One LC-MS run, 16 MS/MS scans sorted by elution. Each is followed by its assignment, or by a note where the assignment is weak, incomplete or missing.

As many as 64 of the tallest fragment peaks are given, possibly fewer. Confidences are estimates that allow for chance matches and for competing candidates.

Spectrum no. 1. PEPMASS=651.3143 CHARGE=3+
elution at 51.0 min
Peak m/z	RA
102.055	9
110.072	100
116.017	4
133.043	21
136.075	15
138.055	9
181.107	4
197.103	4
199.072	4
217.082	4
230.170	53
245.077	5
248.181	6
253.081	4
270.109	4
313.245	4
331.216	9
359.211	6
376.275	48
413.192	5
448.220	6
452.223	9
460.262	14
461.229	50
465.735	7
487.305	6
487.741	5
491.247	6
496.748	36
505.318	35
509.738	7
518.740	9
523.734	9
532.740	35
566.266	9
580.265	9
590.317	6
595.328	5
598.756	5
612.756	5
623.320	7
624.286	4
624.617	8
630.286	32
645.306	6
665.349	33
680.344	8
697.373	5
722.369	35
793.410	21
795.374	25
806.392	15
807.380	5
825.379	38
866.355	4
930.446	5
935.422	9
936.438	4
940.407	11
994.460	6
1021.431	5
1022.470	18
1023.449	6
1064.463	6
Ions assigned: {"110.072": "imm(H)", "230.170": "tag ion", "376.275": "y1", "722.369": "y4", "505.318": "y2", "665.349": "y3", "793.410": "y5", "133.043": "imm(C(cam))", "1022.470": "b7", "806.392": "b5", "935.422": "b6", "580.265": "b8++", "331.216": "b1", "102.055": "imm(E)", "465.735": "y6++", "645.306": "prec-H2O+++", "590.317": "b3", "487.305": "y2-H2O", "491.247": "b2"}
Candidates, best first:
#1 [+229.1629]-TC[+57.0215]VTDESHAGC[+57.0215]EK[+229.1629] (prob. 75%)
Measured neutral mass: 1950.921 Da

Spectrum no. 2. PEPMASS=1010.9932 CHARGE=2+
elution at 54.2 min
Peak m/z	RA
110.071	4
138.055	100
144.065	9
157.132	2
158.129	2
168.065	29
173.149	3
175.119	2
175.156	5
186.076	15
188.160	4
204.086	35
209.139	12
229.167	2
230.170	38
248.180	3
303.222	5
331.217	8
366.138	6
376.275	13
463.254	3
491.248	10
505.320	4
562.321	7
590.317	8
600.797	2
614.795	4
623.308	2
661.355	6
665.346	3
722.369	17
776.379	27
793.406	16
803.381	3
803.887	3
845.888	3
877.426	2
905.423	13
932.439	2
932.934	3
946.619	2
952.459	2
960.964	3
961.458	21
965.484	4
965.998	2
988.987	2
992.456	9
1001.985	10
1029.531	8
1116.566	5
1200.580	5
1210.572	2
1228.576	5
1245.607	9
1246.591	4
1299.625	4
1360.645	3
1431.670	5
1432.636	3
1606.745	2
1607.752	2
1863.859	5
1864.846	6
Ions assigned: {"230.170": "tag ion", "776.379": "b5", "722.369": "y4", "793.406": "y5", "905.423": "b6", "376.275": "y1", "1001.985": "prec-H2O++", "491.248": "b2", "1245.607": "y8", "331.217": "b1", "590.317": "b3", "562.321": "a3", "661.355": "b4", "1116.566": "y7", "1431.670": "y10", "1228.576": "b8", "303.222": "a1", "614.795": "b8++", "110.071": "imm(H)", "1299.625": "b9", "505.320": "y2", "463.254": "a2", "665.346": "y3", "845.888": "y12++", "877.426": "a6", "1210.572": "b8-H2O", "623.308": "y8++"}
Candidates, best first:
#1 [+229.1629]-TC[+57.0215]VADEWHAGC[+57.0215]EK[+229.1629] (prob. 75%)
Measured neutral mass: 2019.972 Da

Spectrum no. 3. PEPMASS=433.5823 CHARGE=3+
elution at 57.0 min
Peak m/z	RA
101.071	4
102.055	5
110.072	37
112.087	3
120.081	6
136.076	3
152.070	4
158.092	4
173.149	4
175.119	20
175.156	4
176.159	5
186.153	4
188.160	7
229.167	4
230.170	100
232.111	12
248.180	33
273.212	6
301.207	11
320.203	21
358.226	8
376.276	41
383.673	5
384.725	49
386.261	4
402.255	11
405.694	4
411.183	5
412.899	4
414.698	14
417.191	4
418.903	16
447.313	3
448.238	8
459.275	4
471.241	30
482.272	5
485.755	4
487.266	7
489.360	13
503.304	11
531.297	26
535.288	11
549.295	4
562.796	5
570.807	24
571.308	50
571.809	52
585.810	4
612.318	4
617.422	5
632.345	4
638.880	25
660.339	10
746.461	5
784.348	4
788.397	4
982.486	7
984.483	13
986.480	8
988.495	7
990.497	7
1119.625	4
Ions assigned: {"230.170": "tag ion", "384.725": "y4++", "376.276": "y1", "531.297": "b3", "489.360": "y2", "503.304": "a3", "301.207": "b1", "402.255": "b2", "273.212": "a1", "102.055": "imm(E)", "617.422": "y3", "101.071": "imm(Q)"}
Candidates, best first:
#1 [+229.1629]-ATEEQLK[+229.1629] with a sodium ion in place of a proton (+21.982 Da) (unlocalised) (prob. 90%)
Measured neutral mass: 1297.725 Da

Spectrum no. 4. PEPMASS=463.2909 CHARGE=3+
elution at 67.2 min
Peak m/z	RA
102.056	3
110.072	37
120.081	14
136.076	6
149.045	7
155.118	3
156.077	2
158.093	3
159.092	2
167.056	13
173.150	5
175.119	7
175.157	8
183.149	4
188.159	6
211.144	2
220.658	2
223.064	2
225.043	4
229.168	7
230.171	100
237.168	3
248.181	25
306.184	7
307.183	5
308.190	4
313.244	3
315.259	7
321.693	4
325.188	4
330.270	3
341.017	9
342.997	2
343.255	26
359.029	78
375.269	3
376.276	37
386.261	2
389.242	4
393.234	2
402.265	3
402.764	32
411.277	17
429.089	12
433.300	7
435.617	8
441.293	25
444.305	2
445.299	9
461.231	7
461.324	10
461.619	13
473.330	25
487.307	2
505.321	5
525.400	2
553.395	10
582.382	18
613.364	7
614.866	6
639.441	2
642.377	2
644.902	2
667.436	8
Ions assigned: {"230.171": "tag ion", "376.276": "y1", "343.255": "b1", "441.293": "prec-CH4SO+++", "473.330": "y2", "553.395": "b3", "667.436": "b4", "315.259": "a1", "237.168": "y2++", "525.400": "a3", "639.441": "a4"}
Candidates, best first:
#1 [+229.1629]-IPLNM[+15.9949]VPK[+229.1629] as its M+2 isotope (prob. 95%)
Protein: Complement component 5 (C5, A0A0F6QMJ3); Measured neutral mass: 1386.851 Da (M+2 peak); Order taken from the database: P2-L3, M5-V6

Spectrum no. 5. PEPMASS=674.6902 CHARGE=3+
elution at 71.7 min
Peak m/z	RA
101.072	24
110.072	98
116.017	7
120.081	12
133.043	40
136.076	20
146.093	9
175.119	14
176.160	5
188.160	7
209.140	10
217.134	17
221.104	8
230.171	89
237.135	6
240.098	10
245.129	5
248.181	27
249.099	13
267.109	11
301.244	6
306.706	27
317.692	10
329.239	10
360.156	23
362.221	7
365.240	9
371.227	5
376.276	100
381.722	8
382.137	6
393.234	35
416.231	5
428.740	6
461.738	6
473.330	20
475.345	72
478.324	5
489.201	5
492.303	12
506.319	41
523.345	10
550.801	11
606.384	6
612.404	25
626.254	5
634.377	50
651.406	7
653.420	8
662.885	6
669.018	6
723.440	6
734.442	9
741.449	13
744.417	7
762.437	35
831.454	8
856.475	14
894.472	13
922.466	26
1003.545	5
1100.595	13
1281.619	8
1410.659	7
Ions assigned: {"376.276": "y1", "110.072": "imm(H)", "230.171": "tag ion", "475.345": "y2", "634.377": "b3", "506.319": "b2", "133.043": "imm(C(cam))", "762.437": "b4", "393.234": "b1", "306.706": "y3++", "922.466": "b5", "612.404": "y3", "101.072": "imm(Q)", "360.156": "PFD internal", "136.076": "imm(Y)", "217.134": "PF-CO internal", "856.475": "y5", "894.472": "a5", "1100.595": "y7", "741.449": "y4", "249.099": "EH-H2O internal", "120.081": "imm(F)", "550.801": "y7++", "267.109": "EH internal", "209.140": "HV-CO internal", "365.240": "a1", "734.442": "a4", "1281.619": "b8", "362.221": "y4-H2O++", "1410.659": "b9", "669.018": "prec-NH3+++", "606.384": "a3", "382.137": "DEH internal", "723.440": "y4-H2O", "237.135": "HV internal", "428.740": "y5++", "371.227": "y4++", "245.129": "PF internal", "1003.545": "y6", "478.324": "a2", "626.254": "PFDEH internal", "489.201": "PFDE internal"}
Candidates, best first:
#1 [+229.1629]-YLQQC[+57.0215]PFDEHVK[+229.1629] (prob. 99%)
Protein: Albumin (ALB, P02769); Measured neutral mass: 2021.049 Da; Order taken from the database: none

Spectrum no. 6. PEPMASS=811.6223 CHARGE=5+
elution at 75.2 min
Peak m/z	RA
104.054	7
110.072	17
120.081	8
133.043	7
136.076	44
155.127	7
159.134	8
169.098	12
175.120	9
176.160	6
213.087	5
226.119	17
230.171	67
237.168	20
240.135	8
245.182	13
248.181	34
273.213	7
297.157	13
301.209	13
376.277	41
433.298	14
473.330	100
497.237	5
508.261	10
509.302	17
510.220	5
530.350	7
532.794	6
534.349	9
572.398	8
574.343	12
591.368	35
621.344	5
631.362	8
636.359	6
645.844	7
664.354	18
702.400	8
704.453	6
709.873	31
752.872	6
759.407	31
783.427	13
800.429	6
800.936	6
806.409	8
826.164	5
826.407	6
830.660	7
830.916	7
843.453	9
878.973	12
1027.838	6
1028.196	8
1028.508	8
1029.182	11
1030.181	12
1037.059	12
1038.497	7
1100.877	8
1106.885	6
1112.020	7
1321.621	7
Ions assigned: {"230.171": "tag ion", "376.277": "y1", "591.368": "y4", "709.873": "b8++", "759.407": "b9++", "226.119": "APG internal", "433.298": "y2", "297.157": "APQ internal", "878.973": "b12++", "574.343": "y4-NH3", "534.349": "y3", "843.453": "b11++", "240.135": "PAA internal", "645.844": "b7++", "133.043": "imm(C(cam))", "104.054": "imm(M)", "752.872": "y12++", "532.794": "b5++", "704.453": "y5", "510.220": "PPEAD internal", "497.237": "PGVEN internal"}
Candidates, best first:
#1 [+229.1629]-K[+229.1629]C[+57.0215]SETPEQVPAAPQAPGVENPPEADC[+57.0215]MIGTGK[+229.1629] as its M+1 isotope (prob. 80%)
#2 [+229.1629]-K[+229.1629]C[+57.0215]SETPEQVPAAPQAPGVEN[+0.9840]PPEADC[+57.0215]MIGTGK[+229.1629] (prob. 10%)
The 1 Da shift has two readings: isotope or deamidation.
Protein: Plasminogen (PLG, P06868); Measured neutral mass: 4053.075 Da (M+1 peak)

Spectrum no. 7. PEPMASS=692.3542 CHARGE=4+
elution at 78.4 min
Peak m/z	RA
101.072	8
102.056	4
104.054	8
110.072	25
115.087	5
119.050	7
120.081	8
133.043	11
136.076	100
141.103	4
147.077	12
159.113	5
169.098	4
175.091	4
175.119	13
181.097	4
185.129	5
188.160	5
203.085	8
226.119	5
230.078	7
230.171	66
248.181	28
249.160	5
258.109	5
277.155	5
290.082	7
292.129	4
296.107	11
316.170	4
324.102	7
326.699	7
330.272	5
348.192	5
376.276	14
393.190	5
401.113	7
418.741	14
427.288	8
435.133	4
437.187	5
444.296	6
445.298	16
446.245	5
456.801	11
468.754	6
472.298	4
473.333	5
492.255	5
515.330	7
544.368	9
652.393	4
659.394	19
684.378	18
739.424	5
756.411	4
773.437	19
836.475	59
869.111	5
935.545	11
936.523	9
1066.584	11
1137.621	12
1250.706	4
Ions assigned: {"136.076": "imm(Y)", "230.171": "tag ion", "836.475": "y8", "110.072": "imm(H)", "659.394": "b4", "773.437": "b5", "445.298": "b2", "418.741": "y8++", "175.119": "y1", "1137.621": "y11", "133.043": "imm(C(cam))", "296.107": "C[+57.0215]Y-CO internal", "1066.584": "y10", "935.545": "y9", "544.368": "b3", "203.085": "AM internal", "104.054": "imm(M)", "101.072": "imm(Q)", "427.288": "b2-H2O", "515.330": "y5", "326.699": "y6++", "290.082": "EC[+57.0215] internal", "230.078": "DN internal", "324.102": "C[+57.0215]Y internal", "444.296": "y4", "468.754": "b6++", "437.187": "C[+57.0215]YL internal", "492.255": "PSHAV internal", "185.129": "LA internal", "348.192": "YLA internal", "393.190": "PSHA internal", "330.272": "a1", "277.155": "YL internal", "258.109": "QE internal", "739.424": "y7", "249.160": "YL-CO internal", "756.411": "b5-NH3", "102.056": "imm(E)", "292.129": "YQ internal", "175.091": "AM-CO internal", "316.170": "LAM internal", "652.393": "y6", "1250.706": "y12"}
Candidates, best first:
#1 K[+229.1629]SVDNYQEC[+57.0215]YLAMVPSHAVVAR (prob. 90%)
#2 [+229.1629]-KSVDNYQEC[+57.0215]YLAMVPSHAVVAR (prob. 5%)
Too few site-determining ions to place the modification firmly.
Protein: Serotransferrin (TF, A0AAA9U1B9); Measured neutral mass: 2765.388 Da; Order taken from the database: K1-S2, Q7-Y10, V19-A21

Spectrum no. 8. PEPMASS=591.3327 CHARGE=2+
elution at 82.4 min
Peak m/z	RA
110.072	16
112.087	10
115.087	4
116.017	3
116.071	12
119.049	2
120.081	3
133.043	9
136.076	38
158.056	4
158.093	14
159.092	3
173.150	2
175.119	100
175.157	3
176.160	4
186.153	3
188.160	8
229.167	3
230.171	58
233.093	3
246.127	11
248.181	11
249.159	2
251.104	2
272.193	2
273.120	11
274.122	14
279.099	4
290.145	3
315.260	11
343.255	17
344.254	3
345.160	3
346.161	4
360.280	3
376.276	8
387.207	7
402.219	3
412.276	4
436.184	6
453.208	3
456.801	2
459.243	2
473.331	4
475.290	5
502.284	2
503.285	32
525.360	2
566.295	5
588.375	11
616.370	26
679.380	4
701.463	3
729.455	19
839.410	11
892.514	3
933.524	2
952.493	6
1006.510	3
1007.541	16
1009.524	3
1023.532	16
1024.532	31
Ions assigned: {"175.119": "y1", "230.171": "tag ion", "136.076": "imm(Y)", "503.285": "b2", "616.370": "b3", "729.455": "b4", "343.255": "b1", "1007.541": "b6", "158.093": "y1-NH3", "274.122": "C[+57.0215]I internal", "588.375": "a3", "315.260": "a1", "839.410": "y6", "246.127": "C[+57.0215]I-CO internal", "273.120": "y2-NH3", "112.087": "imm(R-NH3)", "133.043": "imm(C(cam))", "387.207": "C[+57.0215]IL internal", "436.184": "y3-NH3", "566.295": "y4", "475.290": "a2", "679.380": "y5", "279.099": "YD internal", "892.514": "b5", "290.145": "y2", "453.208": "y3", "701.463": "a4", "251.104": "YD-CO internal"}
Candidates, best first:
#1 [+229.1629]-LC[+57.0215]ILYDR (prob. 99%)
Protein: Alpha-1-antiproteinase (SERPINA1, P34955); Measured neutral mass: 1180.651 Da; Order taken from the database: none

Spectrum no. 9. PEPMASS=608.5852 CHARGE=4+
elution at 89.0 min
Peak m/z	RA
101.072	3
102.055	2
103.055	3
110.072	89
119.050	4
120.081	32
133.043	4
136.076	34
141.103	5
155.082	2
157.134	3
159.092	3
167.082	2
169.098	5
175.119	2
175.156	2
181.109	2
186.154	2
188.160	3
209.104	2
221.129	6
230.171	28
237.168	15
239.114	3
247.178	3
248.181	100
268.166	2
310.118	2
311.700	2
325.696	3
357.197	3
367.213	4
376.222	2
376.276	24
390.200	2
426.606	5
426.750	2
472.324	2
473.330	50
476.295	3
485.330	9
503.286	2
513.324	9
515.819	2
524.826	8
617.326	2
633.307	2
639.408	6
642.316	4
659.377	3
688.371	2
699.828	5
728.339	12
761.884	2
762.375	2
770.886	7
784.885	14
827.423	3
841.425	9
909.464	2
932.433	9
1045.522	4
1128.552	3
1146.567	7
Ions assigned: {"110.072": "imm(H)", "473.330": "y2", "136.076": "imm(Y)", "230.171": "tag ion", "376.276": "y1", "237.168": "y2++", "784.885": "b12++", "728.339": "b11++", "932.433": "b6", "841.425": "b13++", "1146.567": "b8", "699.828": "b10++", "1045.522": "b7", "642.316": "b9++", "133.043": "imm(C(cam))", "1128.552": "b8-H2O", "239.114": "TH internal", "102.055": "imm(E)", "633.307": "b9-H2O++", "390.200": "b1", "688.371": "b4", "503.286": "b2", "617.326": "b3"}
Candidates, best first:
#1 [+229.1629]-C[+57.0215]INAEDITHN[+0.9840]GIIYIPK[+229.1629] as its M+1 isotope (prob. 90%)
Protein: Pregnancy zone protein (LOC506828, F1MJK3); Measured neutral mass: 2430.312 Da (M+1 peak); Order taken from the database: E5-D6, Y14-I15

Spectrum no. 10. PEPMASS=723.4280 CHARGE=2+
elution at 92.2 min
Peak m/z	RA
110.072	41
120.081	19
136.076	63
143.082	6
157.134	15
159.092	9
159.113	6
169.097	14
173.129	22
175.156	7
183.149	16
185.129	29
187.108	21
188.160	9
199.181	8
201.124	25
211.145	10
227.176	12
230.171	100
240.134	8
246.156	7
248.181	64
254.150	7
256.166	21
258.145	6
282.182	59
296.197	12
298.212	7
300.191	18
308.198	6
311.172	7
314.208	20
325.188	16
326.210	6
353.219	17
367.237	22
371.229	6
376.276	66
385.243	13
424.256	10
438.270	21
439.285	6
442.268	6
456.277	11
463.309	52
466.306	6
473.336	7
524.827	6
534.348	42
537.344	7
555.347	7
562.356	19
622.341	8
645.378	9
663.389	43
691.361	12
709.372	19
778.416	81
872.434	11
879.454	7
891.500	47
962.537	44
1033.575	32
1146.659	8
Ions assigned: {"230.171": "tag ion", "778.416": "y5", "376.276": "y1", "282.182": "b3-H2O", "463.309": "y2", "891.500": "y6", "962.537": "y7", "663.389": "y4", "534.348": "y3", "1033.575": "y8", "185.129": "LA internal", "201.124": "SI internal", "173.129": "SI-CO internal", "187.108": "b2", "256.166": "LAA internal", "314.208": "SIL internal", "300.191": "b3", "157.134": "LA-CO internal", "169.097": "b2-H2O", "385.243": "SILA internal", "227.176": "IL internal", "296.197": "SIL-H2O internal", "645.378": "y4-H2O", "199.181": "IL-CO internal", "1146.659": "y9", "298.212": "ILA internal", "537.344": "b6-H2O", "555.347": "b6", "466.306": "b5-H2O", "159.113": "a2", "143.082": "AA internal"}
Candidates, best first:
#1 VSILAAIDEASK[+229.1629] (prob. 99%)
Protein: Apolipoprotein A-I (APOA1, P15497); Measured neutral mass: 1444.841 Da; Order taken from the database: V1-S2

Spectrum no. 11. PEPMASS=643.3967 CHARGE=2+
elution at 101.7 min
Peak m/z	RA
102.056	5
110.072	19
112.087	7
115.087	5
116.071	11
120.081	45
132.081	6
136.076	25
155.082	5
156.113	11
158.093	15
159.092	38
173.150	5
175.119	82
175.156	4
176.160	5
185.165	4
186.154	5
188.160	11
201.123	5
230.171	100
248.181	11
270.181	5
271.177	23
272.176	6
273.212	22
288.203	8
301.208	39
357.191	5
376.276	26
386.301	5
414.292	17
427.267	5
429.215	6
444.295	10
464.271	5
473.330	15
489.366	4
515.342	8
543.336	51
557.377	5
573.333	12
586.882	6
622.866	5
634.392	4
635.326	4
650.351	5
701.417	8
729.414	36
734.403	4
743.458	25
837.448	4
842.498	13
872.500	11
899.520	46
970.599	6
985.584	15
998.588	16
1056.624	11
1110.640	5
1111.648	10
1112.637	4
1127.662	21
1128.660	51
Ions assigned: {"230.171": "tag ion", "175.119": "y1", "899.520": "b6", "271.177": "y2-NH3", "998.588": "b7", "158.093": "y1-NH3", "842.498": "b5", "444.295": "y4", "288.203": "y2", "112.087": "imm(R-NH3)", "270.181": "GVI internal", "427.267": "y4-NH3", "102.056": "imm(E)", "634.392": "prec-H2O++"}
Candidates, best first:
#1 [+229.1629]-KELQNGVIR (prob. 20%)
#2 K[+229.1629]ELQNGVIR (prob. 15%)
#3 [+229.1629]-ALPC[+57.0215]VRALR as its M+1 isotope (prob. 10%)
#4 [+229.1629]-EQLELRLR (prob. 10%)
Measured neutral mass: 1284.779 Da

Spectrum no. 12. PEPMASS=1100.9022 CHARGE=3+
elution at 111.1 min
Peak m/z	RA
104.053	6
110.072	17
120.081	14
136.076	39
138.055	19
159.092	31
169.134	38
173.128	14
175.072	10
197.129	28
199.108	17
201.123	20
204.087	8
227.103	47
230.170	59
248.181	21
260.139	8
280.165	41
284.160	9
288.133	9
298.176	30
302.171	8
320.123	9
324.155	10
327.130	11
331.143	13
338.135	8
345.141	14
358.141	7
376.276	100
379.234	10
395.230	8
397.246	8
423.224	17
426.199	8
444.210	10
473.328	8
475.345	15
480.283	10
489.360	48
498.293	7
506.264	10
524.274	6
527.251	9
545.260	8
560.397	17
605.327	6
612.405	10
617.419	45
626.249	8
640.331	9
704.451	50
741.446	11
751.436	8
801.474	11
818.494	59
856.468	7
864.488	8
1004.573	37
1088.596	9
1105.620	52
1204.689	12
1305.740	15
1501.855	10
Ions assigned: {"376.276": "y1", "818.494": "y6", "230.170": "tag ion", "1105.620": "y8", "704.451": "y5", "489.360": "y2", "227.103": "PE internal", "617.419": "y4", "280.165": "PVT-H2O internal", "136.076": "imm(Y)", "169.134": "PV-CO internal", "1004.573": "y7", "159.092": "imm(W)", "298.176": "PVT internal", "197.129": "PV internal", "201.123": "TV internal", "199.108": "PE-CO internal", "560.397": "y3", "423.224": "PEPV internal", "1305.740": "y10", "345.141": "b4-H2O", "173.128": "TV-CO internal", "331.143": "LGC[+57.0215] internal", "1204.689": "y9", "801.474": "y6-NH3", "1501.855": "y12", "444.210": "b5-H2O", "324.155": "PEP internal", "175.072": "b2", "284.160": "TVT-H2O internal", "288.133": "TW internal", "320.123": "SSY-H2O internal", "1088.596": "y8-NH3", "864.488": "y14++", "302.171": "TVT internal", "260.139": "TW-CO internal", "545.260": "b6-H2O", "338.135": "SSY internal", "397.246": "PVTV internal", "751.436": "y12++", "358.141": "MPE internal", "498.293": "PVTVT internal", "524.274": "PEPVT internal", "104.053": "imm(M)"}
Candidates, best first:
#1 SSSTVTLGC[+57.0215]LVSSYMPEPVTVTWNSGALK[+229.1629] (prob. 90%)
Measured neutral mass: 3299.685 Da; Order taken from the database: S3-M15, P16-E17, P18-V19

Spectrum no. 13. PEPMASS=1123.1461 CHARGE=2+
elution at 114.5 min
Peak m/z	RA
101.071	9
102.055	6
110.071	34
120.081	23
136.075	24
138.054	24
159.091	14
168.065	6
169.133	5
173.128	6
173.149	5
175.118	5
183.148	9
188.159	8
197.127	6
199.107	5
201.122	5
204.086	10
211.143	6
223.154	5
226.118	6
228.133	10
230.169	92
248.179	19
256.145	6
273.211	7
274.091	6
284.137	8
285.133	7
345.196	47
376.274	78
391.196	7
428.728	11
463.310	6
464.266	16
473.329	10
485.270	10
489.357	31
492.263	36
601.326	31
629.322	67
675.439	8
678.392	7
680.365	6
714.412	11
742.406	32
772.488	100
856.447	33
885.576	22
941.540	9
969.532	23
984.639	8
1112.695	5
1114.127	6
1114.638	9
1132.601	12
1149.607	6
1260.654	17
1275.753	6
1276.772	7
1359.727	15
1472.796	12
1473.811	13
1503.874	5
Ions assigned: {"772.488": "y4", "230.169": "tag ion", "376.274": "y1", "629.322": "b3", "345.196": "b1", "492.263": "b2", "110.071": "imm(H)", "856.447": "b5", "742.406": "b4", "601.326": "a3", "489.357": "y2", "136.075": "imm(Y)", "120.081": "imm(F)", "969.532": "b6", "885.576": "y5", "1260.654": "b8", "464.266": "a2", "1359.727": "b9", "159.091": "imm(W)", "1473.811": "b10 isotope", "1132.601": "b7", "1472.796": "b10", "714.412": "a4", "228.133": "IN internal", "1114.638": "prec-NH3++ isotope", "101.071": "imm(Q)", "941.540": "a6", "183.148": "LP-CO internal", "284.137": "PW internal", "984.639": "y6", "675.439": "y3", "391.196": "NLY internal", "285.133": "FH internal", "1275.753": "y8", "1114.127": "prec-NH3++", "211.143": "LP internal", "256.145": "PW-CO internal", "680.365": "b9++", "1112.695": "y7"}
Candidates, best first:
#1 [+229.1629]-DFHINLYQVLPWLK[+229.1629] as its M+1 isotope (prob. 90%)
Protein: Complement factor B (CFB, P81187); Measured neutral mass: 2244.278 Da (M+1 peak); Order taken from the database: none

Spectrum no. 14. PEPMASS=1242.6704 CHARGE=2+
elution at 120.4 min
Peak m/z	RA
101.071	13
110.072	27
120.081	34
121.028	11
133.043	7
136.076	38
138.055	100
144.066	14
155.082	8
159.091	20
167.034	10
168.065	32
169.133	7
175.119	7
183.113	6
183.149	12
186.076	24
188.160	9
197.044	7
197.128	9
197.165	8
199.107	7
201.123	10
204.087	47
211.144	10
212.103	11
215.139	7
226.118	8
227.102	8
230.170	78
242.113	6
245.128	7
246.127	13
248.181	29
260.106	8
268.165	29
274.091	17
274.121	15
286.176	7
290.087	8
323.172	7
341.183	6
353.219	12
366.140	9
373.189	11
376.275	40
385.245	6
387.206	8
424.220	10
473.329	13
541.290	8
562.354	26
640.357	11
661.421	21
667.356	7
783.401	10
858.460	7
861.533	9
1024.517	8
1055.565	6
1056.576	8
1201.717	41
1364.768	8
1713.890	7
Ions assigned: {"230.170": "tag ion", "1201.717": "y9", "376.275": "y1", "136.076": "imm(Y)", "120.081": "imm(F)", "268.165": "b3-H2O", "562.354": "y2", "661.421": "y3", "159.091": "imm(W)", "373.189": "LVC[+57.0215] internal", "640.357": "b6-H2O", "861.533": "y5", "155.082": "b2-H2O", "1364.768": "y10", "387.206": "C[+57.0215]LI internal", "286.176": "b3", "1713.890": "y13", "133.043": "imm(C(cam))", "858.460": "b8", "242.113": "PGS internal", "341.183": "PGSV internal", "385.245": "b4"}
Candidates, best first:
#1 ATLVC[+57.0215]LISDFYPGSVTVVWK[+229.1629] (prob. 99%)
Measured neutral mass: 2483.326 Da; Order taken from the database: A1-L3, C5-I7, D9-F10, P12-V15, T16-V17

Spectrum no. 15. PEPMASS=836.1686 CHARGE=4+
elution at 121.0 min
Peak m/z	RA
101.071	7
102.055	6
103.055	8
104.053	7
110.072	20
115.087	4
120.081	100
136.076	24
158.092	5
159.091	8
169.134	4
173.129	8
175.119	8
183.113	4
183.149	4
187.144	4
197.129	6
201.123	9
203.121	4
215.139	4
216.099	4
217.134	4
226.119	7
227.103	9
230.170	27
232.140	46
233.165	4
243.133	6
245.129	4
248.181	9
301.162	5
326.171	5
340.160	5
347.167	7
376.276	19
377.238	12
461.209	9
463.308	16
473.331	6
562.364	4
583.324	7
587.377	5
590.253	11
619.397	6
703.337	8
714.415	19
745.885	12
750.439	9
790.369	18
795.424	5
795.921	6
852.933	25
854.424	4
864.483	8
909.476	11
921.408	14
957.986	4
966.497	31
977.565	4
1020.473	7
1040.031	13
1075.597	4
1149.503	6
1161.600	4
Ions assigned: {"120.081": "imm(F)", "232.140": "y2", "966.497": "b15++", "230.170": "tag ion", "852.933": "b13++", "136.076": "imm(Y)", "110.072": "imm(H)", "790.369": "y7", "921.408": "y8", "1040.031": "b16++", "745.885": "b11++", "377.238": "b1", "909.476": "b14++", "590.253": "y5", "750.439": "b4", "201.123": "SL internal", "461.209": "y4", "703.337": "y6", "173.129": "SL-CO internal", "175.119": "y1", "864.483": "b5", "347.167": "y3", "1020.473": "y9", "104.053": "imm(M)", "243.133": "LE internal", "795.921": "b12++ isotope", "102.055": "imm(E)", "587.377": "b3", "795.424": "b12++", "158.092": "y1-NH3", "183.113": "SL-H2O internal", "215.139": "LE-CO internal", "977.565": "b6", "957.986": "b15-NH3++"}
Candidates, best first:
#1 [+229.1629]-FPLYNLGFGHDVDLNFLEVMSLENN[+0.9840]GR as its M+1 isotope (prob. 90%)
Protein: Inter-alpha-trypsin inhibitor heavy chain H1 (ITIH1, Q0VCM5); Measured neutral mass: 3340.645 Da (M+1 peak); Order taken from the database: P2-L3, G7-D11, L17-E18

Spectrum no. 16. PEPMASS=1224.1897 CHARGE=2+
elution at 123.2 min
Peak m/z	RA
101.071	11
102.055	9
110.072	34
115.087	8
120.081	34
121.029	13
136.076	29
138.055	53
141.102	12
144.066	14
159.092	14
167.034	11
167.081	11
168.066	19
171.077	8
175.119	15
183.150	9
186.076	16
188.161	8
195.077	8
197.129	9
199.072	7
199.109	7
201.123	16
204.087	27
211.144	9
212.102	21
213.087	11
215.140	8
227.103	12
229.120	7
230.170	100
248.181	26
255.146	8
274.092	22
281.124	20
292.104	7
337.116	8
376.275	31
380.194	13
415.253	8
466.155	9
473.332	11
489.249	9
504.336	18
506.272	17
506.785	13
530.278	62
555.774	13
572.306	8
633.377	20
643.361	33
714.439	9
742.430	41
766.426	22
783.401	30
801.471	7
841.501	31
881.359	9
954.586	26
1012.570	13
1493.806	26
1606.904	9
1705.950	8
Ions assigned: {"230.170": "tag ion", "530.278": "b3", "742.430": "b5", "120.081": "imm(F)", "643.361": "b4", "841.501": "b6", "954.586": "b7", "1493.806": "y13", "766.426": "y6", "506.272": "y4", "175.119": "y1", "101.071": "imm(Q)", "489.249": "y4-NH3", "714.439": "a5", "1606.904": "y14", "1705.950": "y15", "415.253": "b2"}
Candidates, best first:
#1 [+229.1629]-GQDLVVLPLTITSDFIPSFR (prob. 90%)
Protein: Complement C3 (C3, Q2UVX4); Measured neutral mass: 2446.365 Da; Order taken from the database: G1-Q2, P8-D14, F15-I16, P17-F19

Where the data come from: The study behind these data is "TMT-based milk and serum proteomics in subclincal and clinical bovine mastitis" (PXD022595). Organism: Bos taurus. Experimental condition: material: serum. Cleavage enzyme: trypsin. MS used: Q Exactive.